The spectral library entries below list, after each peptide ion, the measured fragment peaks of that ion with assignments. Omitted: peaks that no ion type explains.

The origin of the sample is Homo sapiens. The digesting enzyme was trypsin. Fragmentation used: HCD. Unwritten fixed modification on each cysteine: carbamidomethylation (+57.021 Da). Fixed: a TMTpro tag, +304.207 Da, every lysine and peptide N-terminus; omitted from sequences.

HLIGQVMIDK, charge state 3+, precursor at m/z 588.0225
110.071|6 "Imm-H"
186.087|17 "int(GQ)"
221.640|19 "b1²⁺"
278.183|38 "b2²⁺"
285.155|7 "int(GQV)"
299.171|6 "int(IGQ)"
305.215|16 "whole tag"
334.725|24 "b3²⁺"
363.235|22 "b4²⁺"
414.278|12 "a1"
427.265|89 "b5²⁺"
442.274|100 "b1"
451.321|64 "y1"
476.799|18 "b6²⁺"
527.364|6 "a2"
555.357|67 "b2"
566.347|74 "y2"
668.441|23 "b3"
679.431|45 "y3"
725.464|26 "b4"
810.471|33 "y4"
853.521|23 "b5"
909.540|6 "y5"
Confidence in the match: 99%

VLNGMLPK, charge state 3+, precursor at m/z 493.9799
172.071|3 "int(NG)"
228.134|5 "int(LN)"
274.690|53 "y2²⁺"
305.215|14 "whole tag"
376.289|12 "a1"
404.284|39 "b1"
451.321|54 "y1"
517.368|28 "b2"
548.374|100 "y2"
631.411|20 "b3"
660.440|5 "a4"
661.459|4 "y3"
670.422|3 "b4-H2O"
688.432|100 "b4"
791.477|22 "a5"
802.446|3 "b5-NH3"
819.472|34 "b5"
Confidence in the match: 99%